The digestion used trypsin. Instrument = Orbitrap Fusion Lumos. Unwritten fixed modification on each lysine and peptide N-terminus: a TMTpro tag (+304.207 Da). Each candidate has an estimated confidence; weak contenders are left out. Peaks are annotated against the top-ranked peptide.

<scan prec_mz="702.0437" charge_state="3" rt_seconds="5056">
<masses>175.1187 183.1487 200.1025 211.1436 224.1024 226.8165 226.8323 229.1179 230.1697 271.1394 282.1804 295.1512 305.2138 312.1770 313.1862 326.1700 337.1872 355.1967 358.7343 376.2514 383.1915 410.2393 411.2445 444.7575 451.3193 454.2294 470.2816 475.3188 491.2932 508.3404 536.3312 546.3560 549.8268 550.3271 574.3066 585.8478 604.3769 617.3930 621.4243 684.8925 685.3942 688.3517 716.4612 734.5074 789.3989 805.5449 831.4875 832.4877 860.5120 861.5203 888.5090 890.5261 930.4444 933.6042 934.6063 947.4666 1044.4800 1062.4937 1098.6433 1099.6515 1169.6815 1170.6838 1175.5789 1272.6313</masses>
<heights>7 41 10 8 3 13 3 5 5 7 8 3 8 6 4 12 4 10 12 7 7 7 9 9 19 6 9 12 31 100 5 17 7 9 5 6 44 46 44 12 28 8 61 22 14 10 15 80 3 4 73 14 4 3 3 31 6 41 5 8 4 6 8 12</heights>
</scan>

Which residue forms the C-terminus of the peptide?
Arginine, symbol R.

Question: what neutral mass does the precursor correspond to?
It is 2103.109 Da, since (m/z − 1.00728) × 3 gives that value.

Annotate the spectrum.
y(1) (175.1187), y(2)-NH3 (295.1512), intact tag (305.2138), y(2) (312.1770), int. LDP (326.1700), int. PLDG (383.1915), y(3) (411.2445), b(1) (491.2932), y(4) (574.3066), b(2) (604.3769), y(5) (688.3517), y(6) (789.3989), b(4) (832.4877), y(8)-NH3 (930.4444), y(8) (947.4666), y(9)-H2O (1044.4800), y(9) (1062.4937), y(10) (1175.5789), y(11) (1272.6313)

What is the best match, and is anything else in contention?
WILDPLDGTTNYVHR - very high